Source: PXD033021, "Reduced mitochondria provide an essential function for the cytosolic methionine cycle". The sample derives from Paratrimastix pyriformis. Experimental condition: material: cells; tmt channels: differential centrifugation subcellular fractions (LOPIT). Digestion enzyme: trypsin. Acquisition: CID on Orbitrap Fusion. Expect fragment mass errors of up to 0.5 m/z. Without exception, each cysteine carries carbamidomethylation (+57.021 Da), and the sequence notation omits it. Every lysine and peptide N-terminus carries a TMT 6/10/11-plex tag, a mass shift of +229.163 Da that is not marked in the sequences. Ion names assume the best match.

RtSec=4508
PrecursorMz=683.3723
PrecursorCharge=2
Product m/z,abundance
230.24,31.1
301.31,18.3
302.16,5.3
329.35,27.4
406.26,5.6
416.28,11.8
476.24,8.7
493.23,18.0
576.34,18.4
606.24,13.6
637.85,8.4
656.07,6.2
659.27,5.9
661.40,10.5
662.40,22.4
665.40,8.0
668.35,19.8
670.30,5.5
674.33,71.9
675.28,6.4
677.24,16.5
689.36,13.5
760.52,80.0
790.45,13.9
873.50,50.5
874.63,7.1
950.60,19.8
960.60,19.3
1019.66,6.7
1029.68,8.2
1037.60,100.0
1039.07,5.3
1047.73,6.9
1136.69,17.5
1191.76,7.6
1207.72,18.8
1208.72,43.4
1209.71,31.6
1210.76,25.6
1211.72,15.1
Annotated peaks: 406.26: y4 | 493.23: y5 | 606.24: y6 | 677.24: y7 | 790.45: y8 | 950.60: y9 | 1037.60: y10 | 329.35: b1 | 416.28: b2 | 576.34: b3 | 689.36: b4 | 760.52: b5 | 873.50: b6 | 960.60: b7 | 1047.73: b8 | 1191.76: b10 | 659.27: y7-18 | 1029.68: b8-18 | 301.31: a1 | 661.40: a4 | 476.24: y5-17 or y9^2 | 674.33: precursor-18^2 | 874.63: b6 iso1
Proposed peptide: VSCLAISSSGR
Match confidence: 0.99
Other candidates: n/a
Mods: only the fixed ones
Formula: C53[13C]4H101N16[15N]O19S
Theoretical neutral mass: 1364.7285 Da
Matched intensity: 67%
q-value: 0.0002
Observed mass: 1364.730 Da
Residues the ladder does not order: S9-G10